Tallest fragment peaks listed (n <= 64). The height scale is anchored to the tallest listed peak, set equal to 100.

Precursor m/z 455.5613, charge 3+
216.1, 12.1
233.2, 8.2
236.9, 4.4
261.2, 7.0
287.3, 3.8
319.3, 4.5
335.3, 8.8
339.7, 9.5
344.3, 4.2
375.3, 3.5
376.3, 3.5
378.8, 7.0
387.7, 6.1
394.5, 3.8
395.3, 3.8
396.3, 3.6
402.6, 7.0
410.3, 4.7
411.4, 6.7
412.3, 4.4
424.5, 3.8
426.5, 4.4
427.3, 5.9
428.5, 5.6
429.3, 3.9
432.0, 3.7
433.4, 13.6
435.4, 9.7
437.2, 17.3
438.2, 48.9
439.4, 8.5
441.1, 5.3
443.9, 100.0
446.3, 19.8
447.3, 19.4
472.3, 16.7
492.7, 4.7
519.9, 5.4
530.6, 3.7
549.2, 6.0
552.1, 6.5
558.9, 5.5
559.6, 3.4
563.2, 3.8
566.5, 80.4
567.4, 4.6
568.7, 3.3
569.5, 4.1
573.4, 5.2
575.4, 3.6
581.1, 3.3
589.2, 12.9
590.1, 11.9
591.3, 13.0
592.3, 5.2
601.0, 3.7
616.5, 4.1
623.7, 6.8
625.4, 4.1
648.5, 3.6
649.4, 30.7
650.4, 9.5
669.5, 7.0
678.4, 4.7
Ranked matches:
1. TNFDLSNTPIDK (99%)
Modifications: none | Elemental formula: C59H93N15O22 | Mass error: +0.1 ppm | Matched intensity: 47% | Observed mass: 1363.662 Da | Order taken from the database: T1-N2, F3-D4, N7-T8, I10-K12
Fragment ions:
216.1, 12.1 = b_2+
233.2, 8.2 = ?
236.9, 4.4 = ?
261.2, 7.0 = ?
287.3, 3.8 = ?
319.3, 4.5 = ?
335.3, 8.8 = y_6-H2O++ or a_3+
339.7, 9.5 = b_6++
344.3, 4.2 = ?
375.3, 3.5 = y_3+
376.3, 3.5 = ?
378.8, 7.0 = ?
387.7, 6.1 = ?
394.5, 3.8 = ?
395.3, 3.8 = ?
396.3, 3.6 = ?
402.6, 7.0 = ?
410.3, 4.7 = ?
411.4, 6.7 = ?
412.3, 4.4 = ?
424.5, 3.8 = ?
426.5, 4.4 = ?
427.3, 5.9 = ?
428.5, 5.6 = ?
429.3, 3.9 = ?
432.0, 3.7 = ?
433.4, 13.6 = ?
435.4, 9.7 = y_8-H2O++
437.2, 17.3 = ?
438.2, 48.9 = b_8-H2O++
439.4, 8.5 = ?
441.1, 5.3 = ?
443.9, 100.0 = y_8++
446.3, 19.8 = ?
447.3, 19.4 = ?
472.3, 16.7 = y_4+
492.7, 4.7 = ?
519.9, 5.4 = ?
530.6, 3.7 = ?
549.2, 6.0 = ?
552.1, 6.5 = ?
558.9, 5.5 = ?
559.6, 3.4 = ?
563.2, 3.8 = ?
566.5, 80.4 = y_10-H2O++
567.4, 4.6 = ?
568.7, 3.3 = ?
569.5, 4.1 = ?
573.4, 5.2 = ?
575.4, 3.6 = ?
581.1, 3.3 = ?
589.2, 12.9 = ?
590.1, 11.9 = ?
591.3, 13.0 = b_5+
592.3, 5.2 = b_5+ 13C
601.0, 3.7 = ?
616.5, 4.1 = ?
623.7, 6.8 = ?
625.4, 4.1 = ?
648.5, 3.6 = ?
649.4, 30.7 = ?
650.4, 9.5 = ?
669.5, 7.0 = ?
678.4, 4.7 = b_6+

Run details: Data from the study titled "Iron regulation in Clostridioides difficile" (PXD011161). The sample was obtained from Clostridioides difficile 050-P50-2011. Experimental condition: material: cells (cytoplasmic proteome); genotype: wild type; treatment: high iron; dose: 15 µM iron; time: exponential growth phase; medium: Clostridium difficile minimal medium (CDMM). Digestion was done with trypsin. Fragmentation was carried out by CID, with LTQ Orbitrap Elite as the instrument. Fragment masses are of low resolution, good to about 0.5 m/z.